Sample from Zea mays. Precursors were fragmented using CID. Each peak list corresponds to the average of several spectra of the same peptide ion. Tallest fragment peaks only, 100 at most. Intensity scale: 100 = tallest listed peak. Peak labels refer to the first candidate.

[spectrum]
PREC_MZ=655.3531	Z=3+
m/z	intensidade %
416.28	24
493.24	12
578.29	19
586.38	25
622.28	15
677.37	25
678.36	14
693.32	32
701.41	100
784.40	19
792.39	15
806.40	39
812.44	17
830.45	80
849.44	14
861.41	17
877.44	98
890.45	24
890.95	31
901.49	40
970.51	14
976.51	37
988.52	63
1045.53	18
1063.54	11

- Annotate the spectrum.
  416.28 = y4; 586.38 = y6; 701.41 = y7; 830.45 = y8; 901.49 = y9; 988.52 = y10; 890.45 = y18++; 578.29 = b6; 677.37 = b7; 806.40 = b8; 877.44 = b9; 976.51 = b10; 1063.54 = b11; 812.44 = y8-H2O; 970.51 = y10-H2O; 1045.53 = b11-H2O; 849.44 = a9; 678.36 = b7 M+1; 890.95 = y18++ M+1

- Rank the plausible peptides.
  AINAAHVEAVSAEN[+0.9840]GIGLVK [0.99]

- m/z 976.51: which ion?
  m/z 976.51 is identified as b10, representing the first 10 residues (AINAAHVEAV), charge 1+.